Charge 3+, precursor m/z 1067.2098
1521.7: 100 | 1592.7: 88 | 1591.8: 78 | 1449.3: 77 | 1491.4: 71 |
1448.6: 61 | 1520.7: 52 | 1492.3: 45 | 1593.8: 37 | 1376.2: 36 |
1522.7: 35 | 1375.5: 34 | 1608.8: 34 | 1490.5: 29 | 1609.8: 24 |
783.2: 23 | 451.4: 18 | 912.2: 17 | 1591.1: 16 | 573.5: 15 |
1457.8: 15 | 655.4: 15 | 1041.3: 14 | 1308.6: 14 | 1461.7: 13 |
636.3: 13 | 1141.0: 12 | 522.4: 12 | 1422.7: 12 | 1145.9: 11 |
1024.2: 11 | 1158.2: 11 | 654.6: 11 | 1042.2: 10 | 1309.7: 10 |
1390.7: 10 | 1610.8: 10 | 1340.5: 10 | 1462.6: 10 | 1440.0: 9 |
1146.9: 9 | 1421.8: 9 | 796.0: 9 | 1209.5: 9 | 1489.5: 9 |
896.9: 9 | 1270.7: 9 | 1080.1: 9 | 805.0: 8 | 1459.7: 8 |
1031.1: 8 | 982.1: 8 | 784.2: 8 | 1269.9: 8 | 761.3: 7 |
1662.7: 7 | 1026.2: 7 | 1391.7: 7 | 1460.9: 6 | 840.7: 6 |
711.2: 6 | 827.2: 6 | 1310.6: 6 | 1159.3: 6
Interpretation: (+304.21)-M(+15.99)LC(+57.02)EQYYLVAPELEVEEFNAK(+304.21), 99%
Mods: an iTRAQ 8-plex tag on the N-terminus, oxidation on M1, carbamidomethylation on C3 and an iTRAQ 8-plex tag on K21 | Calculated monoisotopic mass: 3198.6078 Da | Bond coverage: 11 of 20 | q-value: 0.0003 | Observed mass: 3198.608 Da
Ion assignments: 1592.7 (b10+ isotope) | 1591.8 (b10+) | 1520.7 (b9+) | 1375.5 (b20++) | 1608.8 (y11+) | 1609.8 (y11+ isotope) | 783.2 (y4+) | 451.4 (y1+) | 573.5 (b6++) | 1041.3 (y6+) | 1308.6 (b7+) | 636.3 (y3+) | 522.4 (y2+) | 1042.2 (y6+ isotope) | 1309.7 (b7+ isotope) | 1421.8 (b8+) | 1209.5 (b17++) | 1080.1 (b15++) | 805.0 (y11++) | 784.2 (y4+ isotope) | 1269.9 (y8+) | 1662.7 (y12-NH3+) | 840.7 (y12++)

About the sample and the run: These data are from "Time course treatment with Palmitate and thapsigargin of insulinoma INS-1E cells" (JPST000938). Sample from Rattus rattus. The sample: material: INS-1E insulinoma cells; strain: INS-1E. Proteins were cut into peptides with trypsin. MS2 spectra: CID, acquired on LTQ Orbitrap Velos. Fragment m/z values are accurate only to about 0.5.